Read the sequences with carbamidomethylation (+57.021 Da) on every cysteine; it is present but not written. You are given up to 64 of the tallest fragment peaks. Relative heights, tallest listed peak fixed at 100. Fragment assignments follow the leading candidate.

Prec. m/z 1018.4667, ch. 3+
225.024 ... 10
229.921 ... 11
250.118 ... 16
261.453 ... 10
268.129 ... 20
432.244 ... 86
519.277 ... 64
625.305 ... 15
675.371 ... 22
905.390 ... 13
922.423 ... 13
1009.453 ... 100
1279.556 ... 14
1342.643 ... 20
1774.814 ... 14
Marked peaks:
432.24,y4
519.28,y5
675.37,y7
922.42,y9
1009.45,y10
1342.64,y13
1774.81,y17
1279.56,b11
905.39,y9-NH3
Shortlist:
* ELYNENACATLPTSFGYISSCGVSPSTK 90%
Mods: only the fixed ones; Chemical formula: C131H201N33O47S2; Monoisotopic mass: 3052.3794 Da; Error: -0.4 ppm; Bond coverage: 7 of 27; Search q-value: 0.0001; Source protein: Tsp1 domain TSP12 (Precursor),related protein (TGGT1_279420, S7UHN0); Position in protein: 961-988; Organism: Toxoplasma gondii; Observed mass: 3052.378 Da; Order not shown by the fragments: E1-L11, P12-F15, G16-I18, S20-C21, G22-V23, P25-K28

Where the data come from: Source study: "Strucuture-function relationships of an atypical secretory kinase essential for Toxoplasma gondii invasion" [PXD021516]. Biological source: Toxoplasma gondii GT1. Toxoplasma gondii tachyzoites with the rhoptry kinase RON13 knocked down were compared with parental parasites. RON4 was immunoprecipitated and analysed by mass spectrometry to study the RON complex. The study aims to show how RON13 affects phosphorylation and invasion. Cleaved with trypsin. The measurements were made on Q Exactive Plus.